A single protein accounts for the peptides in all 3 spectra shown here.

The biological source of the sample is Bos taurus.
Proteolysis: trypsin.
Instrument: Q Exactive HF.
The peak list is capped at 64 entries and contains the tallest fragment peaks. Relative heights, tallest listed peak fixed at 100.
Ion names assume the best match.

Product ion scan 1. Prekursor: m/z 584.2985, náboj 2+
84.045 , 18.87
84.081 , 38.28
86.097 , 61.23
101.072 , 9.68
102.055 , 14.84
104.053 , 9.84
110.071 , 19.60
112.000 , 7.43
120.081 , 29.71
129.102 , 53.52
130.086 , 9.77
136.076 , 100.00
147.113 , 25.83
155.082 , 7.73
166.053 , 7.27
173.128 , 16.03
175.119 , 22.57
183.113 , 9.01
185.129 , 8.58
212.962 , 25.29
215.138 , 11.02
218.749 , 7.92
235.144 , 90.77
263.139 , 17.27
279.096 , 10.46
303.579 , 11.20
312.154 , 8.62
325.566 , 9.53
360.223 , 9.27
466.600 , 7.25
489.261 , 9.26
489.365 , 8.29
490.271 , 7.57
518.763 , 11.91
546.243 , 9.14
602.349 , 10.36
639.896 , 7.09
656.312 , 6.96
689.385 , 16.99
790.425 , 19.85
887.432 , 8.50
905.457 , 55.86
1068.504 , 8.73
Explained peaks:
136.076: Y immonium
235.144: a2
86.097: L/I immonium
905.457: y8
129.102: y1-18
84.081: K-17 immonium
147.113: y1
790.425: y7
84.045: E-18 immonium
263.139: b2
689.385: y6
102.055: E immonium
279.096: int(YD)
602.349: y5
130.086: y1-17
360.223: y3
489.261: y4
1068.504: y9
887.432: y8-18
Potential peptides:
#1 VYDTSLENVK | 0.99

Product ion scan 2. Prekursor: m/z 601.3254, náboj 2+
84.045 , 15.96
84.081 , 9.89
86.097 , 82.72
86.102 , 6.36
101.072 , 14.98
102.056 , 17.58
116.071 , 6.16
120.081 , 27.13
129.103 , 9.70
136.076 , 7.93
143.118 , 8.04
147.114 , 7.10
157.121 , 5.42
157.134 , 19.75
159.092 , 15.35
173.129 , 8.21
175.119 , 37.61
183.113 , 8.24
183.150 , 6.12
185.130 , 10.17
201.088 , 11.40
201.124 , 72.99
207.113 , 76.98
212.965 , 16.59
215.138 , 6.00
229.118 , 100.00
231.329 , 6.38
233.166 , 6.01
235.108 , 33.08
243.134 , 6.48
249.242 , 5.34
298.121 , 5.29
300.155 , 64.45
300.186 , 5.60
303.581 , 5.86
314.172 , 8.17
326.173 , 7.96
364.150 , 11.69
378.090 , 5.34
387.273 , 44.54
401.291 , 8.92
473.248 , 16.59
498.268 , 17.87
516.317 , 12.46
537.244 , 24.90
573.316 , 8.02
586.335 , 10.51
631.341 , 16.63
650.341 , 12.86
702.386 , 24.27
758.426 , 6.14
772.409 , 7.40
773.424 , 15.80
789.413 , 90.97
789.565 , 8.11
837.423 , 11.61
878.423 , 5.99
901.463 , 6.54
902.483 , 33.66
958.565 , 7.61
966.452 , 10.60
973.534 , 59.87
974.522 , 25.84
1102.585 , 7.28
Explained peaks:
229.118: b2
789.413: y7
86.097: L/I immonium
201.124: a2
300.155: b3
973.534: y9
175.119: y1
902.483: y8
702.386: y6
157.134: int(AL-28)
102.056: E immonium
631.341: y5
84.045: E-18 immonium
516.317: y4
201.088: int(EA)
185.130: int(AL)
401.291: y3
314.172: int(EAL)
1102.585: y10
Potential peptides:
#1 VEALSADDILR | 0.99

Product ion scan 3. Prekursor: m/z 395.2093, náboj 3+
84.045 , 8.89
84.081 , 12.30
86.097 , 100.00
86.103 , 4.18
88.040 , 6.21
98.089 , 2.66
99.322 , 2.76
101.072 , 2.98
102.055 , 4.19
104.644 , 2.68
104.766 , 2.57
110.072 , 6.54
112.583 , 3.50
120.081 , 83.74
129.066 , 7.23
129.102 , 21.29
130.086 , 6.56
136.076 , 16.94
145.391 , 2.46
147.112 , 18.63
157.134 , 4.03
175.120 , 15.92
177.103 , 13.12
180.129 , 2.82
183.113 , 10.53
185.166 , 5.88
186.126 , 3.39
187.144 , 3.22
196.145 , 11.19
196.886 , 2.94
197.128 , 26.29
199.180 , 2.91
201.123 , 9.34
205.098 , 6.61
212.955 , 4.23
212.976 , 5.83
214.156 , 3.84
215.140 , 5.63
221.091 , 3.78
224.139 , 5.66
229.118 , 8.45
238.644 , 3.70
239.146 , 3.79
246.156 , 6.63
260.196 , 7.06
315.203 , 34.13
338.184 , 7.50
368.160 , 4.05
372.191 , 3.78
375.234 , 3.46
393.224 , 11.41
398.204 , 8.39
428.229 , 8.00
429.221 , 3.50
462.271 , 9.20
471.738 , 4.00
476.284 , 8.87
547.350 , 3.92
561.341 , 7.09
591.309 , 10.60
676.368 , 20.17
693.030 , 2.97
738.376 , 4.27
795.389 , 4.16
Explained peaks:
86.097: L/I immonium
120.081: F immonium
129.102: y1-18
147.112: y1
177.103: int(FG-28)
84.081: K-17 immonium
591.309: y5
84.045: Q-17 immonium
476.284: y4
398.204: y7(2+)
428.229: b4-18
205.098: int(FG)
130.086: y1-17
88.040: D immonium
224.139: b2-18
738.376: y6
795.389: y7
471.738: y8(2+)
214.156: a2
372.191: b3-17
238.644: y4(2+)
101.072: a1
Potential peptides:
#1 QIFGFDSNKK | 0.99

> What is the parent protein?
Dysferlin (DYSF, A6QQP7).